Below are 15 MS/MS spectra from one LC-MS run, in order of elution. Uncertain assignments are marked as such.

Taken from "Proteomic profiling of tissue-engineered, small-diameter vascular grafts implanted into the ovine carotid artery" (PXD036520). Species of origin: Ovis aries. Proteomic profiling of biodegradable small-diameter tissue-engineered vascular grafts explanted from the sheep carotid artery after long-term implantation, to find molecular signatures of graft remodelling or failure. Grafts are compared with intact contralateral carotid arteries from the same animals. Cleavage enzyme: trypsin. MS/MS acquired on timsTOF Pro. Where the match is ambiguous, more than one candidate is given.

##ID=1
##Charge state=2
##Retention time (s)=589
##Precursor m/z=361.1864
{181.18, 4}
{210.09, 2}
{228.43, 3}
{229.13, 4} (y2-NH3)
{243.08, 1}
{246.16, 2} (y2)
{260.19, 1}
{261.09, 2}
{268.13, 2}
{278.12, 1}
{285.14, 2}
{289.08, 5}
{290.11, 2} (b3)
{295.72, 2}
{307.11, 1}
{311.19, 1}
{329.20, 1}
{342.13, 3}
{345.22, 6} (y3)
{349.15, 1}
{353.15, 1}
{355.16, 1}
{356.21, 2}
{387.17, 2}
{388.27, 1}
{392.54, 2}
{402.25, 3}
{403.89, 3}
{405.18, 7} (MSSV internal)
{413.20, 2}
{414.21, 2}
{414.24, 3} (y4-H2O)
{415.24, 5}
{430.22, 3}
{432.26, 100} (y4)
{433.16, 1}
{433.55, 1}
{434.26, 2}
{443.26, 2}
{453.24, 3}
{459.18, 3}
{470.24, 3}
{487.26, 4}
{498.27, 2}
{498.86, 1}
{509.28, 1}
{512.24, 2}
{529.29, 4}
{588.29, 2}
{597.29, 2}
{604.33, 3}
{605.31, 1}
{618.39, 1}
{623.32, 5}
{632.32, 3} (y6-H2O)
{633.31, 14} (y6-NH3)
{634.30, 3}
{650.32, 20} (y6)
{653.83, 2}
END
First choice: AMSSVAR (favoured)

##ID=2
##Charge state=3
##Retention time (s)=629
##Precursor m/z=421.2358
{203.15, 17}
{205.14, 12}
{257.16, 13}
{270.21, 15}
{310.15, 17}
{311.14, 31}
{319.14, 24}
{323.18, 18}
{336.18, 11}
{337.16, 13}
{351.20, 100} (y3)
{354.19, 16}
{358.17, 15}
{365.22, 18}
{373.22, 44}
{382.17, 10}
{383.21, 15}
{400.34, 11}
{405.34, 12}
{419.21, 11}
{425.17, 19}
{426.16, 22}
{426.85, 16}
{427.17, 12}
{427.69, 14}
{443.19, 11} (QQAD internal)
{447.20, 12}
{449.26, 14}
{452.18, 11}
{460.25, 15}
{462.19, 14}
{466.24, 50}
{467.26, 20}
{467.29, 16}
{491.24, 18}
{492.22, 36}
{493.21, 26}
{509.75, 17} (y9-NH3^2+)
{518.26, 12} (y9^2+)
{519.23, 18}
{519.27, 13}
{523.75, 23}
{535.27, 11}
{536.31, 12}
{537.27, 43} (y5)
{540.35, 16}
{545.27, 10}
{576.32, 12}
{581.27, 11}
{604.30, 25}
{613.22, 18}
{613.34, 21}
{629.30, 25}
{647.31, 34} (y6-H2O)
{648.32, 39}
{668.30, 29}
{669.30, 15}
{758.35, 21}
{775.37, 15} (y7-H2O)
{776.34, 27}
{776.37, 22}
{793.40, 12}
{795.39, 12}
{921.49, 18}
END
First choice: ILNKQQADFGK (secure)

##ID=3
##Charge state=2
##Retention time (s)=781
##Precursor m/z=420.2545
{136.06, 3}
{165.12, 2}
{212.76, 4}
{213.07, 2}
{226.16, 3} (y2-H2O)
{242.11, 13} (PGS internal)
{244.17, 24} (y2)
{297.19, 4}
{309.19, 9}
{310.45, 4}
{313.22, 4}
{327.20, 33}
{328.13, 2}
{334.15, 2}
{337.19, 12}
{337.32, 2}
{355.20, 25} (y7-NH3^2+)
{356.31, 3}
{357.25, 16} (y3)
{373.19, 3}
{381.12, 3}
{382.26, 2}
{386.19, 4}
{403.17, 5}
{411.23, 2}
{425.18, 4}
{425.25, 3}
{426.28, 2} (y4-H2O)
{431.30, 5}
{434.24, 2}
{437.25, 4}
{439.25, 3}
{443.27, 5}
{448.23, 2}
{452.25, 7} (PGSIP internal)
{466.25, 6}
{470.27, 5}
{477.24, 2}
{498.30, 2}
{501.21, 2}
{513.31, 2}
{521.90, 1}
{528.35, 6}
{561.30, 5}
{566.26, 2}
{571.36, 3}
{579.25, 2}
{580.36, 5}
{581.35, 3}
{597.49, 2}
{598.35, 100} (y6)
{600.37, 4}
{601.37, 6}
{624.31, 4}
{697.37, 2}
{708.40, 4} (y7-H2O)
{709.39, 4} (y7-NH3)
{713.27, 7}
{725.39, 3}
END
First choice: LQPGSIPK (probable)

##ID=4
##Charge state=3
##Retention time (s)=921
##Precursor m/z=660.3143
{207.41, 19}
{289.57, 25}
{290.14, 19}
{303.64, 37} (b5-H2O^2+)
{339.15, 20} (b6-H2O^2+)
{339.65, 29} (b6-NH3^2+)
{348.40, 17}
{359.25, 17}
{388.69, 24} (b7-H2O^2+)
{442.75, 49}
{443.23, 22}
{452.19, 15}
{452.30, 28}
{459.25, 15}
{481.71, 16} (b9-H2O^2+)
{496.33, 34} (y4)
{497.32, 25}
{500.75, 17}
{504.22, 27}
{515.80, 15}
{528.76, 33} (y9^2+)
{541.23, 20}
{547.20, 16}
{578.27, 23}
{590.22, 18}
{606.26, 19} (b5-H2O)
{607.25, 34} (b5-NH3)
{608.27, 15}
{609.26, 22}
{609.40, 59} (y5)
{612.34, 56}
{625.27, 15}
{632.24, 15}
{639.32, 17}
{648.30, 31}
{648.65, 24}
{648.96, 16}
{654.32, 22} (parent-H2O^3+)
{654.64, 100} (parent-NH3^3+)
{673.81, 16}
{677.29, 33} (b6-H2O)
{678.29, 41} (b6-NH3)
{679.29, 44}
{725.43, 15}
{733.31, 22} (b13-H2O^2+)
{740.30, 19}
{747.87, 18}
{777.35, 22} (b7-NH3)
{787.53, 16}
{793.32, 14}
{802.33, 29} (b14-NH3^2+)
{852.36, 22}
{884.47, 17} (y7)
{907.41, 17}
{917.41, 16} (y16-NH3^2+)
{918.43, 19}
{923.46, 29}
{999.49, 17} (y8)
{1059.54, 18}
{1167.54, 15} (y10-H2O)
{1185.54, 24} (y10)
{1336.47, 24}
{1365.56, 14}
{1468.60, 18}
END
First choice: QQTEHAVEGDC[Carbamidomethyl]DIHVLK (probable)

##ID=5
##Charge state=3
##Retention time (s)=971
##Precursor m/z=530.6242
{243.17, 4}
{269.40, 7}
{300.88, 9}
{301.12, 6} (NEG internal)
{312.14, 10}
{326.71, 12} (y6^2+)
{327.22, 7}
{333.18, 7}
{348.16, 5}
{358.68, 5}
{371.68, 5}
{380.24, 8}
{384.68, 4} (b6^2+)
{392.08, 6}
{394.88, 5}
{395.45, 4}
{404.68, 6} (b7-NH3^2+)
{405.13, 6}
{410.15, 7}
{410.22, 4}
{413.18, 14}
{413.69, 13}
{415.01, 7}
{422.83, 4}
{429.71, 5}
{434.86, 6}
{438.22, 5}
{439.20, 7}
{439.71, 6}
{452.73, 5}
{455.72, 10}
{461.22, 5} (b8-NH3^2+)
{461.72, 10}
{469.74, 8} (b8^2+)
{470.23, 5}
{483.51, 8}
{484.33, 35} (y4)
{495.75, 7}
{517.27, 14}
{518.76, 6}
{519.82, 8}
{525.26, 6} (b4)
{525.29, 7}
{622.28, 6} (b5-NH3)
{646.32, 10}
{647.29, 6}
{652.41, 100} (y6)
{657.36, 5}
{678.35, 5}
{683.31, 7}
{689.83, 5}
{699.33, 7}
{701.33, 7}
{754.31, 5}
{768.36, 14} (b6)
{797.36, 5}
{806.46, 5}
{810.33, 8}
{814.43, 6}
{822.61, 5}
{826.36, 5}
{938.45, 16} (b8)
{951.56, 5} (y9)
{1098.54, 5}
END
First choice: C[Carbamidomethyl]KVHNEGLPAPIVR (probable)

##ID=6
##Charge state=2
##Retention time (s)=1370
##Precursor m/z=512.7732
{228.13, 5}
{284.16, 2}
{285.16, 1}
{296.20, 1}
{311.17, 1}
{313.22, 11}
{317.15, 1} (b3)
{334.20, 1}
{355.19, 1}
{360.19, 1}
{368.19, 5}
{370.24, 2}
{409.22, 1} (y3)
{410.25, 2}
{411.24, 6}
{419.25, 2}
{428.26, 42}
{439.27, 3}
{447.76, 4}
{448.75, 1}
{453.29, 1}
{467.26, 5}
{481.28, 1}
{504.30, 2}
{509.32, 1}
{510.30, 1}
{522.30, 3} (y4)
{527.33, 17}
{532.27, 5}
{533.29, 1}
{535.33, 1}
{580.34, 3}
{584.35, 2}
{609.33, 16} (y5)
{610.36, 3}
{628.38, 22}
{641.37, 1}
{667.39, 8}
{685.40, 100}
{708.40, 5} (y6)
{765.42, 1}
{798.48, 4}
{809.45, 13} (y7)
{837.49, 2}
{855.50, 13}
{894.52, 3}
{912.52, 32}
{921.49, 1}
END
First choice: SQTVSLSFR (probable)

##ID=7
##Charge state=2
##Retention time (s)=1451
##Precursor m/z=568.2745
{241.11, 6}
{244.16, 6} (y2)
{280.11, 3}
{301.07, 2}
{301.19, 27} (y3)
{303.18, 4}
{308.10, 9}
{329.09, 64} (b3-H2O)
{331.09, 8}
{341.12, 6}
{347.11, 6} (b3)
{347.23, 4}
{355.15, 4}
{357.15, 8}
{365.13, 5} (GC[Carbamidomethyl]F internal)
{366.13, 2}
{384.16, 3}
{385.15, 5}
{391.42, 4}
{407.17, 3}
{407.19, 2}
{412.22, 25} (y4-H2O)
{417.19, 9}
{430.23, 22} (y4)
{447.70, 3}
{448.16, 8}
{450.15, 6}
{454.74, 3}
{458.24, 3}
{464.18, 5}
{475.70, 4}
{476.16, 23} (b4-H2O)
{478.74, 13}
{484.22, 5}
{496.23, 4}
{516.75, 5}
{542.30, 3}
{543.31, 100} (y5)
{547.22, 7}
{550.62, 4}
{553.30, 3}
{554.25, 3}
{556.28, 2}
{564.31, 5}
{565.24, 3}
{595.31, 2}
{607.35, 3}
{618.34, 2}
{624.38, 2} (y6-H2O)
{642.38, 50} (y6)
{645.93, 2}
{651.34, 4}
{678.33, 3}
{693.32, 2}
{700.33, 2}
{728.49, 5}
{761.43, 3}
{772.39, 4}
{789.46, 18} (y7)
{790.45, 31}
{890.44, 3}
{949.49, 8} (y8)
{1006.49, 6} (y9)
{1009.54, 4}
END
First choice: EGC[Carbamidomethyl]FVLEGPK (secure)

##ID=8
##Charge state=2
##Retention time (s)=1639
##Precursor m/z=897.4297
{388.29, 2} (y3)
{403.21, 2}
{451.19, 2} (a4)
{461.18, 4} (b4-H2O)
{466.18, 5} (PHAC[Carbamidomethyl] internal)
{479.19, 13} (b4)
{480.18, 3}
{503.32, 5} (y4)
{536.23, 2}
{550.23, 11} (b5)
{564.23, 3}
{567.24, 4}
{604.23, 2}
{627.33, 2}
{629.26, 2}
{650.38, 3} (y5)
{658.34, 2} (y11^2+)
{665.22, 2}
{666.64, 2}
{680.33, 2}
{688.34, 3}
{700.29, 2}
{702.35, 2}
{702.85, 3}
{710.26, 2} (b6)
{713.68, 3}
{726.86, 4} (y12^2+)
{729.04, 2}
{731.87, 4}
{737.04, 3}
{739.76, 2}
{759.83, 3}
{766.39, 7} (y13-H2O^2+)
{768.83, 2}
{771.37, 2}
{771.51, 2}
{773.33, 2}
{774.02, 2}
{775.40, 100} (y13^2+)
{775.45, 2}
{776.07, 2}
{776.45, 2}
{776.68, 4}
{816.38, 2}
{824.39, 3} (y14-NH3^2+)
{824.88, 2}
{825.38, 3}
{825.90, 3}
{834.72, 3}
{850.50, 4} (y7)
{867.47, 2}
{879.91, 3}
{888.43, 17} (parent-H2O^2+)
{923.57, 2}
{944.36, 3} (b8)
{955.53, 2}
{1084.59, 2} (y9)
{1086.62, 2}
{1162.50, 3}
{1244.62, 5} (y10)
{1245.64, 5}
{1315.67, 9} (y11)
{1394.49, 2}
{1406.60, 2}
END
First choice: EDPHAC[Carbamidomethyl]YATVFDKLK (secure)

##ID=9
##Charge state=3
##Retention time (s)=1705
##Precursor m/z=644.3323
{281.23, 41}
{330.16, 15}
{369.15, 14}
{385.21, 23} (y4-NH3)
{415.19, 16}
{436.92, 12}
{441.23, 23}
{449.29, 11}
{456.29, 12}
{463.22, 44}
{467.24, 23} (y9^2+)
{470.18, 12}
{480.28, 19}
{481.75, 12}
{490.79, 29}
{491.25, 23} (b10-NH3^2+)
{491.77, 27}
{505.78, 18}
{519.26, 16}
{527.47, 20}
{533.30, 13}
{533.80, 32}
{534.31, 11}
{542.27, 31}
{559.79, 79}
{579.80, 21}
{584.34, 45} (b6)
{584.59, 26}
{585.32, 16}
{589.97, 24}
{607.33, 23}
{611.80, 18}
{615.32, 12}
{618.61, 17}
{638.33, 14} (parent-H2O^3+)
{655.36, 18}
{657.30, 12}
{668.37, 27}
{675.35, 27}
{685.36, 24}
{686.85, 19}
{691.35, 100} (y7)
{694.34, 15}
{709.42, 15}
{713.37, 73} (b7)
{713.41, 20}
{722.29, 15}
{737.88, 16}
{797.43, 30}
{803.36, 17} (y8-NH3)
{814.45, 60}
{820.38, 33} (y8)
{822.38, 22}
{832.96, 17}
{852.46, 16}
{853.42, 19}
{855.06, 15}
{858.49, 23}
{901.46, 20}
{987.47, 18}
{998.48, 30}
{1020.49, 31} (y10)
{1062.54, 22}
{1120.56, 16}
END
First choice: GAKVDIETPSLEGTMTGPK (probable)

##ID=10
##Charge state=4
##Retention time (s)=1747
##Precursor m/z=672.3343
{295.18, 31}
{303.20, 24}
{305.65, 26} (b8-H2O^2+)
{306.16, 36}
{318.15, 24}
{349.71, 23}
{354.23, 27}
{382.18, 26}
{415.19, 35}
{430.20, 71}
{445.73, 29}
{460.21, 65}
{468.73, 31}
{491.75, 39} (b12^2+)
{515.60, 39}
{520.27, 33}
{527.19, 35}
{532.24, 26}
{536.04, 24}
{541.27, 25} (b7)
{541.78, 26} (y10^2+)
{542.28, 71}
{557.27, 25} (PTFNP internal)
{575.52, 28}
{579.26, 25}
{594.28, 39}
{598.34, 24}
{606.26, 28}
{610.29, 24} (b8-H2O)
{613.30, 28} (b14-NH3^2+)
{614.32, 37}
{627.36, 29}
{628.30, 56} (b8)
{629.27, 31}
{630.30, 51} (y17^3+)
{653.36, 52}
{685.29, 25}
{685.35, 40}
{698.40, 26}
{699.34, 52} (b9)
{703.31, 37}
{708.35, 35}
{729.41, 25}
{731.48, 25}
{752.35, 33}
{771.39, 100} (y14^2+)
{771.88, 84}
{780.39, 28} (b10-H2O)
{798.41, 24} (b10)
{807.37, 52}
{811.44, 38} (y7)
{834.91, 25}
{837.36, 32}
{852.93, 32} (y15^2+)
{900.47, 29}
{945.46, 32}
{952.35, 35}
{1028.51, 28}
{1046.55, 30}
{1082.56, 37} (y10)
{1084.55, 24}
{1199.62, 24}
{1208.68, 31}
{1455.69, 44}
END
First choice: GSKGGPGSAVSPYPTFNPSSDVEALHK (probable)

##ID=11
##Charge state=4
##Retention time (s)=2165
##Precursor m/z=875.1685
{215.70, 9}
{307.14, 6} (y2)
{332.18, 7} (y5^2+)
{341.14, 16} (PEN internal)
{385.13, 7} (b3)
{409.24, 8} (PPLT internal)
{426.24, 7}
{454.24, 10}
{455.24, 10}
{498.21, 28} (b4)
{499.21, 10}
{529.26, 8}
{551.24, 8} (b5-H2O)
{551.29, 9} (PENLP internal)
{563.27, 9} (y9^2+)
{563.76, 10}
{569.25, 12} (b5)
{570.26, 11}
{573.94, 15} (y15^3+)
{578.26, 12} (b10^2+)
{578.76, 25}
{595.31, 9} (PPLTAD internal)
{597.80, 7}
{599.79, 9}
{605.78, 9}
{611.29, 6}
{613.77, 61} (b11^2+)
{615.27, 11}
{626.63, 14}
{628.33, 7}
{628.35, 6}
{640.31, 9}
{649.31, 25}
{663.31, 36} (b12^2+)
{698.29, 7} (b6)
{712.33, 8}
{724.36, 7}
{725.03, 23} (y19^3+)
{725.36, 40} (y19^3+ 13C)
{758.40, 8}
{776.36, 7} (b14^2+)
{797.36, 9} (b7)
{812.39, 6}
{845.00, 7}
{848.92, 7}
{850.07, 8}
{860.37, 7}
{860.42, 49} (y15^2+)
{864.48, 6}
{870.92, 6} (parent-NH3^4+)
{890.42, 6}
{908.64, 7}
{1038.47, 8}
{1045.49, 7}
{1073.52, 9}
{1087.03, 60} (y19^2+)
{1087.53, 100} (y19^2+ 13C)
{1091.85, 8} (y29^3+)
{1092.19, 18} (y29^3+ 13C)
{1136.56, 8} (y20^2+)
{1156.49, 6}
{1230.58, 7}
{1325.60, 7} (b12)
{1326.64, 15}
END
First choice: SHC[Carbamidomethyl]IAEVDKDAVPENLPPLTADFAEDKEVC[Carbamidomethyl]K (probable)

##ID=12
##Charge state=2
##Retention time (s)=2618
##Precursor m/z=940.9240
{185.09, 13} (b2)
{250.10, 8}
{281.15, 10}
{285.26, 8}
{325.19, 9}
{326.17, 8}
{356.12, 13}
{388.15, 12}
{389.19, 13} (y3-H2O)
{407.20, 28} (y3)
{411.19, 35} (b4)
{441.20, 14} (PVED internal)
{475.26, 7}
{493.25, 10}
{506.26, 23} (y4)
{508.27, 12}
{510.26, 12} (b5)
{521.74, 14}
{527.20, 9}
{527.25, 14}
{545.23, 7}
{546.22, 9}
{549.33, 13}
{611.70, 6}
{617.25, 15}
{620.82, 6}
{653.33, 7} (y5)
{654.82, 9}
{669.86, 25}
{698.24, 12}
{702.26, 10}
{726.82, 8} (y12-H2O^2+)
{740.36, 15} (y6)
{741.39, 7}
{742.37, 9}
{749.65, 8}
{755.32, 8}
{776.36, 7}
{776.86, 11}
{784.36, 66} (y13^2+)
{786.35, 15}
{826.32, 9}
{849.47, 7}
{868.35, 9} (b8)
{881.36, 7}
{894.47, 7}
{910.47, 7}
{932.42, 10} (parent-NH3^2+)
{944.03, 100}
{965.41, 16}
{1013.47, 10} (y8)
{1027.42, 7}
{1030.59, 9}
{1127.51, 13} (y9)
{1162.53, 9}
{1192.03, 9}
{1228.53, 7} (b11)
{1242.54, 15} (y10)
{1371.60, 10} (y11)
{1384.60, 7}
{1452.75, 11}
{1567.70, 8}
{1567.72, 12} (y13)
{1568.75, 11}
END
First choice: [Acetyl]-AAEPVEDNC[Carbamidomethyl]ISFVEMK (secure)

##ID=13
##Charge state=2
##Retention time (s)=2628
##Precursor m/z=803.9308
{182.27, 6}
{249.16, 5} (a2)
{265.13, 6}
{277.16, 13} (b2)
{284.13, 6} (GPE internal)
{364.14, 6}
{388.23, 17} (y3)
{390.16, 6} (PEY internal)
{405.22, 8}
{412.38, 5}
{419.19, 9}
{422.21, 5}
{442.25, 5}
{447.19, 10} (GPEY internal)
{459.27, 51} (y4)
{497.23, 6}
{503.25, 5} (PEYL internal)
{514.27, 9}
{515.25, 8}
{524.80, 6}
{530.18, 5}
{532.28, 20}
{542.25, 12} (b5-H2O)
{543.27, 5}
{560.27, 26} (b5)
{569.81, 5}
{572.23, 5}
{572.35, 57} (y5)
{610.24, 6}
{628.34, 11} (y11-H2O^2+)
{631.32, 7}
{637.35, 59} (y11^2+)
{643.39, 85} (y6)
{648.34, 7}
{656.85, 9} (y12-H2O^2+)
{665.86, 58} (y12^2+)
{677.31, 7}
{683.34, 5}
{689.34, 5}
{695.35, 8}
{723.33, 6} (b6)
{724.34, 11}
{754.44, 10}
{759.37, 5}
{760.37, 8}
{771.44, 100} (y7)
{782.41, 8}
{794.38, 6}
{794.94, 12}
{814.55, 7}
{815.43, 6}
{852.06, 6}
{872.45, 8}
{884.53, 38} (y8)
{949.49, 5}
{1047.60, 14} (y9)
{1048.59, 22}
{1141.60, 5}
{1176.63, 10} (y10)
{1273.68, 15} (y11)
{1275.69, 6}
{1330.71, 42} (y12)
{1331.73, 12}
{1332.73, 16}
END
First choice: YLGPEYLQAIANVR (secure)

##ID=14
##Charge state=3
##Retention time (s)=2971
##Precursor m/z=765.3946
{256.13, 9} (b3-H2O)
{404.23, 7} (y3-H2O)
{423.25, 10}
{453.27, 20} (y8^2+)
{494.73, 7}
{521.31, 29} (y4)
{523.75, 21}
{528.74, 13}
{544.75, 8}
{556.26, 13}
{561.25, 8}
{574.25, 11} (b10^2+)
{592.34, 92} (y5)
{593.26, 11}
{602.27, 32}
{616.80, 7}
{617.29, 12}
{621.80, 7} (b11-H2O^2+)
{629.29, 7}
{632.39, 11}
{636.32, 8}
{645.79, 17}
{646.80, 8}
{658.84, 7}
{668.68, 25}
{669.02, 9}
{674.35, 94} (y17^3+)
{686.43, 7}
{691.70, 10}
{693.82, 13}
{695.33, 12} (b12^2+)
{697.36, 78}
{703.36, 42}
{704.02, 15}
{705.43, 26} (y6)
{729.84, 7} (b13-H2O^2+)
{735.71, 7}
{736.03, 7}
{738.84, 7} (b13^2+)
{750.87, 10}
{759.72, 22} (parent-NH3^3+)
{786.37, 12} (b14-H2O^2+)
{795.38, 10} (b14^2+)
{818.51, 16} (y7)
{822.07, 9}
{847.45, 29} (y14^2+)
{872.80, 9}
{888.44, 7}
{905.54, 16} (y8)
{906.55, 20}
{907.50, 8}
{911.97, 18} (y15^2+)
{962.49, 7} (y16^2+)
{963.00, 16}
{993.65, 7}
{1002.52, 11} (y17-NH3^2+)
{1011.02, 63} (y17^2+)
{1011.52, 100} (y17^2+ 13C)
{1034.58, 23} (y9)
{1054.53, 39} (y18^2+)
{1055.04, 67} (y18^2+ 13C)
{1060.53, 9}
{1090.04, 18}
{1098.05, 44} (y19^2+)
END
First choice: VSSPTETERC[Carbamidomethyl]IESLIAVFQK (secure)

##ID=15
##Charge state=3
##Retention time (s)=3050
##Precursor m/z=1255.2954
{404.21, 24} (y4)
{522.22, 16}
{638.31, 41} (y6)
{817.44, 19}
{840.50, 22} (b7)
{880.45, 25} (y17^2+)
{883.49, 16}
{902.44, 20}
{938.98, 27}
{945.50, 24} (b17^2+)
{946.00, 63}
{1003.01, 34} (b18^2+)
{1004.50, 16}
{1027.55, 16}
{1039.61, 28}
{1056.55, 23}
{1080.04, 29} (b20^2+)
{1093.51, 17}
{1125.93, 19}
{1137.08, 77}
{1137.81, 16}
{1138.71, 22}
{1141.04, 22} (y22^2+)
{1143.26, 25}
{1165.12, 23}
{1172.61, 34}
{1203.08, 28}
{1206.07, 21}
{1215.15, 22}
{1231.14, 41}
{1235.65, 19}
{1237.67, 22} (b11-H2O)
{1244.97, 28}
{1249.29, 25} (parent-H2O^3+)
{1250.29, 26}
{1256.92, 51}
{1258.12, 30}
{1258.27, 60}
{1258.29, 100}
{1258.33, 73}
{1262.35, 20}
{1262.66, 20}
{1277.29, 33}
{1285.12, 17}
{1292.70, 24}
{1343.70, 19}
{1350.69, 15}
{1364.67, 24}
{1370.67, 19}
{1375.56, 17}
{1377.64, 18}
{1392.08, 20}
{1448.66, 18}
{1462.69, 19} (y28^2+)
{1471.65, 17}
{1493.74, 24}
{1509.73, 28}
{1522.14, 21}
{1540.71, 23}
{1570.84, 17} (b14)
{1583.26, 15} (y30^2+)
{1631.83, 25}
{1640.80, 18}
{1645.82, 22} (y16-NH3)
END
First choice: ILVC[Carbamidomethyl]LLQGSRDDLSGYVDPGLALQDAQDLYAAGEK (probable)